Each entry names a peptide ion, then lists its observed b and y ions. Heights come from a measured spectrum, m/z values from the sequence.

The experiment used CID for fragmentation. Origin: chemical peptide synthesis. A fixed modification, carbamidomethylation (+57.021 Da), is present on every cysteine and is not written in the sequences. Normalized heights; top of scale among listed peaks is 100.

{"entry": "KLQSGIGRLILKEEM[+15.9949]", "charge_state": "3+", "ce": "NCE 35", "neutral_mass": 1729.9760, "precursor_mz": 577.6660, "peaks": [[166.053, 2, "y1"], [229.142, 1, "b4++"], [242.186, 4, "b2"], [295.096, 2, "y2"], [314.195, 1, "b6++"], [333.162, 1, "y5++"], [370.245, 2, "b3"], [420.756, 4, "b8++"], [424.138, 3, "y3"], [446.246, 3, "y7++"], [457.277, 4, "b4"], [477.298, 2, "b9++"], [514.298, 6, "b5"], [524.297, 1, "y8++"], [533.840, 10, "b10++"], [552.233, 7, "y4"], [552.808, 5, "y9++"], [590.382, 11, "b11++"], [609.350, 2, "y10++"], [627.382, 2, "b6"], [637.860, 6, "y11++"], [654.430, 10, "b12++"], [665.317, 10, "y5"], [681.376, 33, "y12++"], [684.404, 3, "b7"], [718.951, 9, "b13++"], [745.406, 64, "y13++"], [778.401, 2, "y6"], [783.472, 39, "b14++"], [801.948, 100, "y14++"], [840.505, 1, "b8"], [891.486, 3, "y7"], [953.589, 1, "b9"], [1047.587, 1, "y8"], [1066.673, 3, "b10"], [1104.608, 1, "y9"], [1179.757, 3, "b11"], [1217.692, 1, "y10"], [1274.714, 1, "y11"], [1307.852, 1, "b12"], [1361.746, 1, "y12"]]}

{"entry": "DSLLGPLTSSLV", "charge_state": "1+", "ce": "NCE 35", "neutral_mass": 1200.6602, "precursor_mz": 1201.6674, "peaks": [[405.234, 1, "y4"], [429.234, 1, "b4"], [486.256, 1, "b5"], [506.282, 2, "y5"], [583.309, 1, "b6"], [619.366, 1, "y6"], [696.393, 12, "b7"], [716.419, 23, "y7"], [773.440, 49, "y8"], [797.440, 22, "b8"], [884.472, 18, "b9"], [886.524, 23, "y9"], [971.504, 19, "b10"], [999.608, 10, "y10"], [1084.589, 100, "b11"], [1086.641, 3, "y11"]]}

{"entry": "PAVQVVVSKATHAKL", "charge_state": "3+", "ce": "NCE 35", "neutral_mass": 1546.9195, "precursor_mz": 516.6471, "peaks": [[166.121, 1, "y3++"], [169.097, 16, "b2"], [260.197, 13, "y2"], [268.166, 11, "b3"], [285.174, 3, "y5++"], [320.692, 4, "y6++"], [331.234, 11, "y3"], [396.224, 11, "b4"], [428.256, 15, "y8++"], [468.293, 7, "y4"], [477.790, 20, "y9++"], [490.300, 6, "b10++"], [495.293, 29, "b5"], [527.324, 8, "y10++"], [540.824, 3, "b11++"], [569.341, 9, "y5"], [576.859, 24, "y11++"], [594.361, 22, "b6"], [609.354, 14, "b12++"], [640.378, 50, "y6"], [640.888, 50, "y12++"], [644.872, 35, "b13++"], [690.422, 100, "y13++"], [693.429, 23, "b7"], [708.920, 10, "b14++"], [725.941, 54, "y14++"], [768.473, 6, "y7"], [780.461, 6, "b8"], [855.505, 14, "y8"], [908.556, 1, "b9"], [954.573, 9, "y9"], [979.594, 1, "b10"], [1053.641, 3, "y10"], [1080.641, 1, "b11"], [1152.710, 2, "y11"]]}

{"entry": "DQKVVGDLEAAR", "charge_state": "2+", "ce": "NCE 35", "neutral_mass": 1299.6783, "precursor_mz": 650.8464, "peaks": [[244.093, 8, "b2"], [246.156, 1, "y2"], [314.177, 1, "b6++"], [317.193, 5, "y3"], [366.188, 1, "y7++"], [371.690, 1, "b7++"], [372.188, 9, "b3"], [415.722, 1, "y8++"], [428.232, 1, "b8++"], [446.236, 4, "y4"], [465.256, 1, "y9++"], [471.256, 39, "b4"], [492.753, 1, "b9++"], [528.272, 1, "b10++"], [529.304, 42, "y10++"], [559.320, 19, "y5"], [563.791, 1, "b11++"], [570.325, 20, "b5"], [593.333, 56, "y11++"], [627.346, 3, "b6"], [674.347, 7, "y6"], [731.368, 57, "y7"], [742.373, 7, "b7"], [830.437, 100, "y8"], [855.457, 1, "b8"], [929.505, 52, "y9"], [984.500, 2, "b9"], [1055.537, 1, "b10"], [1057.600, 7, "y10"], [1126.574, 2, "b11"], [1185.659, 1, "y11"]]}